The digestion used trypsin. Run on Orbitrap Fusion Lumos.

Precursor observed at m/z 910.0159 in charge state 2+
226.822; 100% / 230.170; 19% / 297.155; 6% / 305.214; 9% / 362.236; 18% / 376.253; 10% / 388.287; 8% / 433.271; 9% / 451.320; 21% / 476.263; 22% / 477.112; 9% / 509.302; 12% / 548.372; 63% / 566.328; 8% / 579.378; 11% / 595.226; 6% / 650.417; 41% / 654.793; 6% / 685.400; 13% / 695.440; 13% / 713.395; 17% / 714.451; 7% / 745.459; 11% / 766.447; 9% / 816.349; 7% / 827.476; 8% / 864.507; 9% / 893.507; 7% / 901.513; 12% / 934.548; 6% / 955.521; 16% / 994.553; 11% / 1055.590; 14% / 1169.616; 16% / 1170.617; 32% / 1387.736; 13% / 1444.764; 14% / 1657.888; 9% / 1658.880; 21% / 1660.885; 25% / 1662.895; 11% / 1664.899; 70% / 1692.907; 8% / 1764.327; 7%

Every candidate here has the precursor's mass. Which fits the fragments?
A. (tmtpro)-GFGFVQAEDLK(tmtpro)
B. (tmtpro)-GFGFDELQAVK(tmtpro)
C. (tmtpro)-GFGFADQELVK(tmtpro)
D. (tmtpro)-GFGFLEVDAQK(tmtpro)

Answer D: (tmtpro)-GFGFLEVDAQK(tmtpro).

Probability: 99%
Ion assignments:
mz,ion
305.214,tag ion
362.236,b1
451.320,y1
509.302,b2
566.328,b3
579.378,y2
650.417,y3
685.400,a4
713.395,b4
864.507,y5
955.521,b6
1169.616,b8